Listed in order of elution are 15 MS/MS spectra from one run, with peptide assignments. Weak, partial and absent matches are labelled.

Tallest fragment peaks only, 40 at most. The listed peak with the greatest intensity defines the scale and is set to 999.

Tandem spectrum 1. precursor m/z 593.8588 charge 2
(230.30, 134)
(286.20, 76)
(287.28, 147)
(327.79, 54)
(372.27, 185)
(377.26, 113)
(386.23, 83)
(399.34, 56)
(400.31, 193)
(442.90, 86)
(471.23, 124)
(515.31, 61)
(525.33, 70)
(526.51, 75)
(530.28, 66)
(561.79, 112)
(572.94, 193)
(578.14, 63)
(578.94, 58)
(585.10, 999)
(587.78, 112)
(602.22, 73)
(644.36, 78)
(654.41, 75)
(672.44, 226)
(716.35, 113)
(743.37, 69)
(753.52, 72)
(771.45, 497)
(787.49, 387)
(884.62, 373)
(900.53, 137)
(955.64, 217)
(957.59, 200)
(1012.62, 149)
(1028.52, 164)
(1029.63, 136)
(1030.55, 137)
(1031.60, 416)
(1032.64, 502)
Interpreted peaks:
y3-NH3: 286.20
b1: 287.28
a2: 372.27
y4-NH3: 399.34
b2: 400.31
b3: 471.23
y5: 515.31
precursor-H2O^2+: 585.10
a5: 644.36
b5-H2O: 654.41
b5: 672.44
y7: 716.35
b6-H2O: 753.52
b6: 771.45
y8: 787.49
b7: 884.62
y9: 900.53
b8: 955.64
b9: 1012.62
ID: [+229.1629]-GIANSVLAGR
Confidence: 99%
Modified residues: a TMT 6/10/11-plex tag on the N-terminus | Elemental formula: C48[13C]4H92N15[15N]O15 | Theoretical neutral mass: 1185.7033 Da | Mass error: -0.2 ppm

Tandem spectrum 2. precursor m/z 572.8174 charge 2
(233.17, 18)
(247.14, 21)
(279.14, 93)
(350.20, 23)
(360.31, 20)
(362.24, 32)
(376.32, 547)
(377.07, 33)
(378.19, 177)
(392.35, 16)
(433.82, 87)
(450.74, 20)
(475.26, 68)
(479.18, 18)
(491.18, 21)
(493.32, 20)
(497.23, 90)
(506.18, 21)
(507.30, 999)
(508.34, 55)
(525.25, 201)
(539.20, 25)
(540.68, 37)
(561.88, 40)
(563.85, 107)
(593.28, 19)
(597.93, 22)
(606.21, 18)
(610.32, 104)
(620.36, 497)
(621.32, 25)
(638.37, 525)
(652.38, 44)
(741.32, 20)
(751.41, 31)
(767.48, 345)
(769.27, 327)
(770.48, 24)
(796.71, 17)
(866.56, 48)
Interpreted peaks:
b2: 279.14
a3: 350.20
y1: 376.32
b3: 378.19
y5^2+: 433.82
a4: 497.23
y2: 507.30
y2 M+1: 508.34
b4: 525.25
precursor-H2O^2+: 563.85
a5: 610.32
y3: 620.36
b5: 638.37
b6-H2O: 751.41
y4: 767.48
b6: 769.27
y5: 866.56
ID: YDVFLMK[+229.1629]
Confidence: 99%
Modified residues: a TMT 6/10/11-plex tag on K7 | Elemental formula: C52[13C]4H86N9[15N]O13S | Theoretical neutral mass: 1143.6201 Da | Mass error: +0.1 ppm

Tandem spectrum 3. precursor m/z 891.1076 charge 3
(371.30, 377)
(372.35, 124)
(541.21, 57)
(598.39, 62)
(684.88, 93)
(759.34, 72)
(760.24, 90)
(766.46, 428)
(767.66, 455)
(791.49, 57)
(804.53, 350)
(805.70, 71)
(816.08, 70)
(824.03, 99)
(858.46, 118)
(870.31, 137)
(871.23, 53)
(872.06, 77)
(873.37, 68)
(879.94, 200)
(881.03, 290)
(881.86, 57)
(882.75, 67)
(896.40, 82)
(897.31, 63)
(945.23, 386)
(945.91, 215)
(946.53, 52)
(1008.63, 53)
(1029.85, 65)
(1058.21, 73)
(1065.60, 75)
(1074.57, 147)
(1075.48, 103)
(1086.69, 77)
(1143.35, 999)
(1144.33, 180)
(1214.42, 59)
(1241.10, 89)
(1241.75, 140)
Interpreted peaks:
y3: 371.30
y3 M+1: 372.35
y6: 598.39
b12-H2O^2+: 684.88
y8: 766.46
b13^2+: 767.66
b6: 858.46
y10: 1008.63
b19^2+: 1065.60
b8: 1074.57
b8 M+1: 1075.48
ID: [+229.1629]-SDPEAESEGPSAM[+15.9949]EIEPAGGLPVR picked at isotope +1
Confidence: 80%

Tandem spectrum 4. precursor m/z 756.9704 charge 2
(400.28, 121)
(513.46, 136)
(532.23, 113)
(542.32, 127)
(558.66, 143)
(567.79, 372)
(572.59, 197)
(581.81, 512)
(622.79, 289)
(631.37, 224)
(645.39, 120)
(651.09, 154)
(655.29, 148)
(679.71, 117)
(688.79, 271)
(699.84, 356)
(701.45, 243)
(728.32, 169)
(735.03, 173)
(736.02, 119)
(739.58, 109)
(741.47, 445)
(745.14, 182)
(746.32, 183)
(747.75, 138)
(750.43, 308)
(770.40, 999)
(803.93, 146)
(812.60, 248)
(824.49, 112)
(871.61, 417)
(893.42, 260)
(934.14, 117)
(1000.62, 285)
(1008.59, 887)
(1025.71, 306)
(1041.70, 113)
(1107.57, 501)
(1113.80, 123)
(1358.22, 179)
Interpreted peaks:
b2: 400.28
b3: 513.46
b5: 701.45
y8: 812.60
y10: 1000.62
y11: 1113.80
ID: [+229.1629]-GLLSTPAVSAVIR
Confidence: 30%

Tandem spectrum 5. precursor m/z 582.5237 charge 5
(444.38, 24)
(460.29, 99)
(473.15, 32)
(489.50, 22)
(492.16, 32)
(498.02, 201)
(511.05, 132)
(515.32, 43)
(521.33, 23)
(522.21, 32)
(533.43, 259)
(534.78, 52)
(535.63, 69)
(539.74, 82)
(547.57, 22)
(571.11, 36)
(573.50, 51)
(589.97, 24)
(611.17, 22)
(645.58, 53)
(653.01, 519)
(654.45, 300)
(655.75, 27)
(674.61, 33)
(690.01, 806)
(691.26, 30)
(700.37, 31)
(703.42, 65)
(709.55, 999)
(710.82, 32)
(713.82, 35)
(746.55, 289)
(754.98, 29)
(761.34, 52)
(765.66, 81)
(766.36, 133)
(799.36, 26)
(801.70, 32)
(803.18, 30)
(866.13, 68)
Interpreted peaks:
b2: 444.38
y12^3+: 460.29
y13^3+: 498.02
b3: 515.32
y9^2+: 533.43
b8^2+: 539.74
b10^2+: 653.01
y11^2+: 654.45
y12^2+: 690.01
b11^2+: 709.55
y13^2+: 746.55
b12^2+: 766.36
ID: [+229.1629]-TIALAEHIPEILAEIPHEVNHHPV
Confidence: 90%
Modified residues: a TMT 6/10/11-plex tag on the N-terminus | Elemental formula: C130[13C]4H211N34[15N]O37 | Theoretical neutral mass: 2907.5810 Da | Mass error: +0.4 ppm

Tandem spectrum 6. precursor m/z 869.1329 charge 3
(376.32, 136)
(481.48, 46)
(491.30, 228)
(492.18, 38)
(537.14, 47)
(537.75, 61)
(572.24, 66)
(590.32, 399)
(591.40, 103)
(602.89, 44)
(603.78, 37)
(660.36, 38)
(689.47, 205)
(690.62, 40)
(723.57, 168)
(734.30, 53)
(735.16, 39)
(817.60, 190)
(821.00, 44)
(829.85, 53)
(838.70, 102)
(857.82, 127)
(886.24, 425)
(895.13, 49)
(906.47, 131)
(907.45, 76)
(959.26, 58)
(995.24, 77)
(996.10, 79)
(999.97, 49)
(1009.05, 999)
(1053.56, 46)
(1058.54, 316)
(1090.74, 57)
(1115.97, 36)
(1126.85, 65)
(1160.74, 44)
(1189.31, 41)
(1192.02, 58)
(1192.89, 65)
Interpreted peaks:
y1: 376.32
y2: 491.30
y2 M+1: 492.18
y3: 590.32
y3 M+1: 591.40
y4: 689.47
y4 M+1: 690.62
b10^2+: 723.57
y5: 817.60
b12^2+: 838.70
b13-H2O^2+: 886.24
b13^2+: 895.13
b6: 906.47
b6 M+1: 907.45
b7: 1053.56
b16^2+: 1058.54
y8: 1160.74
ID: [+229.1629]-EYLATVFDNYETLQVVDK[+229.1629]
Confidence: 90%
Modified residues: a TMT 6/10/11-plex tag on the N-terminus and a TMT 6/10/11-plex tag on K18 | Elemental formula: C114[13C]8H187N23[15N]2O37 | Theoretical neutral mass: 2604.3729 Da | Mass error: +1.5 ppm

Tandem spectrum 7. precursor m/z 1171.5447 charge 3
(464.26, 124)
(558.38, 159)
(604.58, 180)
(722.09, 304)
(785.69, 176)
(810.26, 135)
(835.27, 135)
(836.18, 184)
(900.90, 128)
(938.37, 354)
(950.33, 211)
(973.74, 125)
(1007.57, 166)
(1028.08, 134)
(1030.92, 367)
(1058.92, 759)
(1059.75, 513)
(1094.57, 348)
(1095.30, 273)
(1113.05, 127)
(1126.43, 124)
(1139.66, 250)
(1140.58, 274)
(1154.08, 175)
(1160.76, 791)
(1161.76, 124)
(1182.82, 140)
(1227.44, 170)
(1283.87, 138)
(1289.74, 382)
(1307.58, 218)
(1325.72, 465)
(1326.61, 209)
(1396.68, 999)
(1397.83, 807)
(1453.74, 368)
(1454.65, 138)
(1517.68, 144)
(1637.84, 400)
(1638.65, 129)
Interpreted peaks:
y3: 464.26
b4: 558.38
y5: 722.09
y6: 835.27
y15-H2O^2+: 900.90
y16^2+: 938.37
y18^2+: 1030.92
y19^2+: 1058.92
y20^2+: 1094.57
b9: 1139.66
y9: 1160.76
y9 M+1: 1161.76
y10: 1289.74
b11-H2O: 1307.58
b11: 1325.72
b11 M+1: 1326.61
b13: 1453.74
b13 M+1: 1454.65
y12: 1517.68
b15: 1637.84
b15 M+1: 1638.65
ID: [+229.1629]-SAAVMGFDMSVAGPSGPGFEVEPEVLEEC[+57.0215]Q[+0.9840]R
Confidence: 85%
Modified residues: a TMT 6/10/11-plex tag on the N-terminus, carbamidomethylation on C29 and deamidation on Q30 | Elemental formula: C148[13C]4H235N36[15N]O52S3 | Theoretical neutral mass: 3511.6148 Da | Mass error: -0.7 ppm

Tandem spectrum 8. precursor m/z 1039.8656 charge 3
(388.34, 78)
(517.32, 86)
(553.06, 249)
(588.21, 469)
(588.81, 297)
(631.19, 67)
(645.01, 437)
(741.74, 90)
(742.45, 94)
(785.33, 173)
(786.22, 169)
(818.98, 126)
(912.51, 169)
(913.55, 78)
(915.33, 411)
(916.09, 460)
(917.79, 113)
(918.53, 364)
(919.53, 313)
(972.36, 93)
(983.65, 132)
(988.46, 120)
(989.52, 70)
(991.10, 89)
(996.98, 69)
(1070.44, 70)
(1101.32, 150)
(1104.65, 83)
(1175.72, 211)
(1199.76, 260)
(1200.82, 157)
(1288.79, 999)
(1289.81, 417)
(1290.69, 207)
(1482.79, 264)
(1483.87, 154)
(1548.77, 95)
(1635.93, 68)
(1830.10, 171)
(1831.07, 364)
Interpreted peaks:
b2: 388.34
b8^2+: 517.32
b9^2+: 553.06
b11^2+: 645.01
y14^2+: 741.74
y15^2+: 785.33
y17^2+: 915.33
y8: 918.53
y18^2+: 972.36
b9: 1104.65
b10: 1175.72
y11: 1199.76
y11 M+1: 1200.82
b11: 1288.79
b11 M+1: 1289.81
y14: 1482.79
y14 M+1: 1483.87
b13: 1548.77
b14: 1635.93
y17: 1830.10
ID: [+229.1629]-SAPSC[+57.0215]TAEAALPYSPDAPLAPLSDFLAR
Confidence: 90%
Modified residues: a TMT 6/10/11-plex tag on the N-terminus and carbamidomethylation on C5 | Elemental formula: C136[13C]4H218N33[15N]O44S | Theoretical neutral mass: 3116.5691 Da | Mass error: +1.9 ppm

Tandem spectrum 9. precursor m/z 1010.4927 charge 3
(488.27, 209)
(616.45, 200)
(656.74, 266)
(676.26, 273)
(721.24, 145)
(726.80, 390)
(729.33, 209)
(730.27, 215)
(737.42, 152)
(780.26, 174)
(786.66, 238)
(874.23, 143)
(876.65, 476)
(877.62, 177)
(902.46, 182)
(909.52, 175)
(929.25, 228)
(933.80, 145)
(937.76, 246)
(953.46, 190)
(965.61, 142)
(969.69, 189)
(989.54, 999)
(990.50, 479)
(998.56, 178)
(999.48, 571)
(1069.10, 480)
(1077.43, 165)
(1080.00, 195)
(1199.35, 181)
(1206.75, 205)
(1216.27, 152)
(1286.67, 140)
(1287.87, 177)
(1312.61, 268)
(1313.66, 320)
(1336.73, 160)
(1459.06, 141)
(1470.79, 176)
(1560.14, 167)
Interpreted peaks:
y4: 488.27
y5: 616.45
b3: 676.26
y6: 729.33
y13^2+: 730.27
y14^2+: 780.26
y7: 876.65
y7 M+1: 877.62
b5: 965.61
y8: 989.54
y8 M+1: 990.50
b17^2+: 1077.43
y11: 1286.67
b8: 1312.61
b10: 1470.79
ID: [+229.1629]-YPWC[+57.0215]EM[+15.9949]AESATN[+0.9840]GPTVLFLQELAR
Confidence: 40%

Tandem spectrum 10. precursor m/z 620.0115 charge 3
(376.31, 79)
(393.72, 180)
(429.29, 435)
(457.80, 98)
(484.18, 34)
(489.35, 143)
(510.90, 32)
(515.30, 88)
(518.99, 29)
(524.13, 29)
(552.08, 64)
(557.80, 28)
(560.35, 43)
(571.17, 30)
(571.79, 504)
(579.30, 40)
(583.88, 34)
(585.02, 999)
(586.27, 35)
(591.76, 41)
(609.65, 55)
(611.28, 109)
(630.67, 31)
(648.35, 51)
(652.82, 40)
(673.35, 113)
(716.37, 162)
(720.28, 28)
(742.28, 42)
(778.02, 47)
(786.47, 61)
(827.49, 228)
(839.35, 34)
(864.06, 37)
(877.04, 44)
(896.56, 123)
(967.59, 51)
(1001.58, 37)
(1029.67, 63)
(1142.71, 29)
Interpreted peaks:
b5^2+: 393.72
b6^2+: 429.29
b7^2+: 457.80
b8^2+: 515.30
b3: 560.35
b9^2+: 571.79
y6-H2O: 611.28
b4: 673.35
y7: 716.37
b13^2+: 778.02
b5: 786.47
b14^2+: 827.49
b15^2+: 877.04
b7-H2O: 896.56
y10: 1001.58
b8: 1029.67
b9: 1142.71
ID: [+229.1629]-GLC[+57.0215]IIAGDISPIDVVS
Confidence: 90%
Modified residues: a TMT 6/10/11-plex tag on the N-terminus and carbamidomethylation on C3 | Elemental formula: C79[13C]4H141N18[15N]O26S | Theoretical neutral mass: 1857.0120 Da | Mass error: +0.3 ppm

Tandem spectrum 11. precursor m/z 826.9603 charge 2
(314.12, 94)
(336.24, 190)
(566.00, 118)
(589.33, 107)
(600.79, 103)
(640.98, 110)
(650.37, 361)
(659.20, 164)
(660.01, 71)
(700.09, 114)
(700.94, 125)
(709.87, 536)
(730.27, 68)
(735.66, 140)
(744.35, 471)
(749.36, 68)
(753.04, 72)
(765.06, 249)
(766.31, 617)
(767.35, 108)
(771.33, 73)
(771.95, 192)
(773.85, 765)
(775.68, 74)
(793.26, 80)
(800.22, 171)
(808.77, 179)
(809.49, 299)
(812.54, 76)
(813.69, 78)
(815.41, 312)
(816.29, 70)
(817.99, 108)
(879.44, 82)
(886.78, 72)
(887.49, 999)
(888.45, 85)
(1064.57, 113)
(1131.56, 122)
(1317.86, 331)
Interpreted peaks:
y3: 336.24
b3: 589.33
y7: 766.31
y7 M+1: 767.35
precursor-H2O^2+: 817.99
y8: 879.44
b6: 887.49
b6 M+1: 888.45
y10: 1064.57
b8: 1131.56
b10: 1317.86
ID: [+229.1629]-LFVANLPFSVTSE
Confidence: 99%
Modified residues: a TMT 6/10/11-plex tag on the N-terminus | Elemental formula: C75[13C]4H122N15[15N]O22 | Theoretical neutral mass: 1651.9024 Da | Mass error: +2.2 ppm

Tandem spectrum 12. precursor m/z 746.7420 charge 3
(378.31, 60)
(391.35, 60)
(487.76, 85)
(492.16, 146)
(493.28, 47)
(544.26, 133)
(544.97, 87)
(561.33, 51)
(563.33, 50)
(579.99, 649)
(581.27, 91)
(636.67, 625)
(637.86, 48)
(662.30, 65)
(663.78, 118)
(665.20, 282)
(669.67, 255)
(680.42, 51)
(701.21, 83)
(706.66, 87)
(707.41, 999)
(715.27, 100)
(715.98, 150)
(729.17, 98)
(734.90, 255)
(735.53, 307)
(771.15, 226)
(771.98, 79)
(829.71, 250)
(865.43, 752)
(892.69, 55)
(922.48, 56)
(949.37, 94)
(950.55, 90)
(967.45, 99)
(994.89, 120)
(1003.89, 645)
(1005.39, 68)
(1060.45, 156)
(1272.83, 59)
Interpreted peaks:
y3-H2O: 378.31
b8^2+: 487.76
y4-H2O: 492.16
b9^2+: 544.26
y5-H2O: 563.33
b10^2+: 579.99
y5: 581.27
b11^2+: 636.67
y6-H2O: 662.30
b12^2+: 665.20
y6: 680.42
b13-H2O^2+: 706.66
b13^2+: 715.27
b14-H2O^2+: 771.15
b15^2+: 829.71
b16^2+: 865.43
b17^2+: 922.48
y9-H2O: 949.37
y9: 967.45
b18^2+: 1003.89
b19^2+: 1060.45
ID: [+229.1629]-SVSTLAGELAIGTEVANYLT
Confidence: 60%

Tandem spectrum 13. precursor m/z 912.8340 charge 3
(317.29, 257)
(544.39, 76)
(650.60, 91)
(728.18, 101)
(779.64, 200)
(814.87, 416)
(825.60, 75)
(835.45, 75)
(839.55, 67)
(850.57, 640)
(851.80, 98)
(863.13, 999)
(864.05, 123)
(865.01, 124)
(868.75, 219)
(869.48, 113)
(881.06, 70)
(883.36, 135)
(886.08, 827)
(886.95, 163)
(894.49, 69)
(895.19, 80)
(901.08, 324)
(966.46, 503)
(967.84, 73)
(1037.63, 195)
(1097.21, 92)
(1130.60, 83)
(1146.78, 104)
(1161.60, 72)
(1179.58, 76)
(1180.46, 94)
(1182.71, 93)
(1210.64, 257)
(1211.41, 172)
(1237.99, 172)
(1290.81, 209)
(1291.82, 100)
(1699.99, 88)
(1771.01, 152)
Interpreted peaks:
y3: 317.29
y6: 544.39
b12^2+: 779.64
b13^2+: 814.87
b14^2+: 850.57
y9: 869.48
b15^2+: 886.08
y10: 966.46
y11: 1037.63
b19^2+: 1097.21
b20^2+: 1146.78
y13: 1179.58
b22^2+: 1210.64
b9: 1290.81
b9 M+1: 1291.82
b14: 1699.99
b15: 1771.01
ID: [+229.1629]-C[+57.0215]LLVLYGLEPVAAAAPEPVVGAPSN
Confidence: 90%
Modified residues: a TMT 6/10/11-plex tag on the N-terminus and carbamidomethylation on C1 | Elemental formula: C122[13C]4H203N28[15N]O36S | Theoretical neutral mass: 2735.4771 Da | Mass error: +1.1 ppm

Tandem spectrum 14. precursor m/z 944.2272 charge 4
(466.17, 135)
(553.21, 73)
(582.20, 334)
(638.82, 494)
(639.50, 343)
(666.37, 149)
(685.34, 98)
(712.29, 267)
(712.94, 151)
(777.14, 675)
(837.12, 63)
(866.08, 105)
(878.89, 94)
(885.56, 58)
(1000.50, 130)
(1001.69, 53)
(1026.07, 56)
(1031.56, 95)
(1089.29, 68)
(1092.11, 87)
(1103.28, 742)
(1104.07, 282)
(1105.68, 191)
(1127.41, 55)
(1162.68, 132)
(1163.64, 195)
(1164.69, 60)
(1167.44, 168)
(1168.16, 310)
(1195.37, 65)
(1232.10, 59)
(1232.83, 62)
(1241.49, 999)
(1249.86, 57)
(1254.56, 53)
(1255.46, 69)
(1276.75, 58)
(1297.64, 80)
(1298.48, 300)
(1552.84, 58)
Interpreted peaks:
y4: 466.17
y10^2+: 553.21
y11^2+ or b8^2+: 582.20
b9^2+: 638.82
y6: 666.37
b4: 685.34
b11^2+: 777.14
b6: 885.56
b7: 1000.50
b7 M+1: 1001.69
b17^2+: 1089.29
y10: 1105.68
y11 or b18^2+: 1162.68
b8: 1163.64
b8 M+1: 1164.69
b9: 1276.75
b11: 1552.84
ID: [+229.1629]-VEQVSLDYLFEPGEELVM[+15.9949]EASGPNDISISGFR picked at isotope +1
Confidence: 90%
Modified residues: a TMT 6/10/11-plex tag on the N-terminus and oxidation on M18 | Elemental formula: C164[13C]4H259N38[15N]O57S | Theoretical neutral mass: 3771.8392 Da

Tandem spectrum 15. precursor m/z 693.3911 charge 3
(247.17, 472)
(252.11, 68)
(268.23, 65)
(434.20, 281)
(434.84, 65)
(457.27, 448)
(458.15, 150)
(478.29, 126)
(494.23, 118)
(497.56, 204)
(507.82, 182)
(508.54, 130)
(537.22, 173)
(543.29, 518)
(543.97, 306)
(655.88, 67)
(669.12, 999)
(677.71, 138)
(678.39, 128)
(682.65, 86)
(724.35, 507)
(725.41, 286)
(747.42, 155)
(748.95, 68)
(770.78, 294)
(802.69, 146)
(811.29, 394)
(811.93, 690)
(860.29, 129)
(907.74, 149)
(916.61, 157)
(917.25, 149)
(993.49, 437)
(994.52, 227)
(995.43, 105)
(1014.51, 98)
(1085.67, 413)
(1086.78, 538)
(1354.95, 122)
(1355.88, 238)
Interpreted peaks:
y2: 247.17
y4: 457.27
y4 M+1: 458.15
b8^2+: 507.82
b9^2+: 543.29
b12-H2O^2+: 669.12
b12^2+: 677.71
y7: 724.35
y7 M+1: 725.41
b15-H2O^2+: 802.69
b15^2+: 811.93
b16^2+: 860.29
b17-H2O^2+: 907.74
b17^2+: 916.61
y10: 993.49
y10 M+1: 994.52
b8: 1014.51
b9: 1085.67
b12: 1354.95
ID: [+229.1629]-IAAGLDPFAPTAPAVPLPM
Confidence: 90%
Modified residues: a TMT 6/10/11-plex tag on the N-terminus | Elemental formula: C95[13C]4H157N20[15N]O25S | Theoretical neutral mass: 2077.1485 Da | Mass error: +1.4 ppm

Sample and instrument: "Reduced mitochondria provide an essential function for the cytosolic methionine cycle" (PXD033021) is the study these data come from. Sample source (organism): Paratrimastix pyriformis. Sample details: material: cells; tmt channels: differential centrifugation subcellular fractions (LOPIT). The proteins underwent trypsin digestion. Data were collected with CID fragmentation on Orbitrap Fusion. Fragment tolerance: 0.5 m/z.